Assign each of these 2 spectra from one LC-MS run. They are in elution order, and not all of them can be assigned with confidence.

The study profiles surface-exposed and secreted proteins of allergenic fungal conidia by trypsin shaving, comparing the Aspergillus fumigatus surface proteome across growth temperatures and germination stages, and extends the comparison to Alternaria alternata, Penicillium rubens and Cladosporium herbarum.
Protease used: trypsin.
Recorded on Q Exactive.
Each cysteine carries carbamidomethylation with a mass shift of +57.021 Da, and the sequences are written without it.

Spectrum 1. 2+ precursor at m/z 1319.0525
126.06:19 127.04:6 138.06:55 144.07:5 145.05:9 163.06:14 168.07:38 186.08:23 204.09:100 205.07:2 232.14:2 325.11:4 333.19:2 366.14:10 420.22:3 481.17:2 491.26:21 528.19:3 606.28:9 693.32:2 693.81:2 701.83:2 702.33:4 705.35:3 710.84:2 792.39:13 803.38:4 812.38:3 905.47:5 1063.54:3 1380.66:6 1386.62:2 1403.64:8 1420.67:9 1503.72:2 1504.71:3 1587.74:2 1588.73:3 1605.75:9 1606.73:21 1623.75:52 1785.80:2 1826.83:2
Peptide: QDN[+1216.4229]GTISVDASTGR (0.90)
Modified residues: an N-glycan of composition HexNAc2Hex5 on N3 | Precursor error: +3.3 ppm | Intensity explained: 74% | Order taken from the database: Q1-N3, G4-T5, G13-R14
Explained peaks:
m/z 204.09: ox HexNAc
m/z 138.06: ox HexNAc fragment
m/z 1623.75: Y1
m/z 168.07: ox HexNAc-2H2O
m/z 186.08: ox HexNAc-H2O
m/z 491.26: y5
m/z 792.39: y8
m/z 366.14: ox HexHexNAc
m/z 606.28: y6
m/z 1420.67: Y0
m/z 144.07: ox HexNAc fragment
m/z 905.47: y9
m/z 528.19: ox Hex2HexNAc
m/z 420.22: y4
m/z 1063.54: y11
m/z 812.38: Y1(2+)
m/z 705.35: y7
m/z 333.19: y3
m/z 1826.83: Y2
m/z 232.14: y2
m/z 710.84: Y0(2+)

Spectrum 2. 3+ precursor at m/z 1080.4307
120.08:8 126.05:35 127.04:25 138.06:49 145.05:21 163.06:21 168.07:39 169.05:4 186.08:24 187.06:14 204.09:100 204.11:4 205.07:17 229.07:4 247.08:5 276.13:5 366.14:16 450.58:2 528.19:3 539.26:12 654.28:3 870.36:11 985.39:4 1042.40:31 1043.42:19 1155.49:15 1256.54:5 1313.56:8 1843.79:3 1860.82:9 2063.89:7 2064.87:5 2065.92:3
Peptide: no confident match